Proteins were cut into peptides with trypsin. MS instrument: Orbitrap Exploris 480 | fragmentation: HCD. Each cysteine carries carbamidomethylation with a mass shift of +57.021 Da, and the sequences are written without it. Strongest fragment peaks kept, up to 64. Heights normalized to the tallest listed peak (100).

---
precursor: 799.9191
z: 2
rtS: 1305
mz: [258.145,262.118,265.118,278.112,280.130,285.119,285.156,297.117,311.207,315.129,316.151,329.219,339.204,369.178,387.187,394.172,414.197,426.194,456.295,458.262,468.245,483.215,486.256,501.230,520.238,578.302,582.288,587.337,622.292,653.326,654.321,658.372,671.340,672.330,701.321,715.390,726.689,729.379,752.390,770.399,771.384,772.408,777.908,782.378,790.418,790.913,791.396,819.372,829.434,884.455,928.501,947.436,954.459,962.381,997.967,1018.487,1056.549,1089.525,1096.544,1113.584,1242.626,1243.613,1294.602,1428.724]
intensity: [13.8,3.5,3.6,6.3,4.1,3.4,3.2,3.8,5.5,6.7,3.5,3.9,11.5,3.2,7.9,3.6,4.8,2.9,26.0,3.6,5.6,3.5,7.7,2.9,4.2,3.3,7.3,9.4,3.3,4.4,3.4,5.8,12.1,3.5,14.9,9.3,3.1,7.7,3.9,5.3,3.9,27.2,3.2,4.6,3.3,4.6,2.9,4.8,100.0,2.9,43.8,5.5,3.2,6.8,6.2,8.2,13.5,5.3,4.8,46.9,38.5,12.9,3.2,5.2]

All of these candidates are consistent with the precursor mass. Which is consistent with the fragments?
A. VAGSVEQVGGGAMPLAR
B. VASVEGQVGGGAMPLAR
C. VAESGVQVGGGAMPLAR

B.

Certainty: 99%
Peak assignments:
456.295 → y4
587.337 → y5
658.372 → y6
715.390 → y7
772.408 → y8
829.434 → y9
928.501 → y10
1056.549 → y11
1113.584 → y12
1242.626 → y13
1428.724 → y15
258.145 → b3
486.256 → b5
671.340 → b7
770.399 → b8
884.455 → b10
1096.544 → y12-NH3
339.204 → b4-H2O
468.245 → b5-H2O
653.326 → b7-H2O
654.321 → b7-NH3
752.390 → b8-H2O
458.262 → a5
790.913 → prec-H2O²⁺
791.396 → prec-NH3²⁺
285.156 → int. GQV
297.117 → int. EGQ-H2O
315.129 → int. EGQ
316.151 → int. SVE
387.187 → int. ASVE
414.197 → int. VEGQ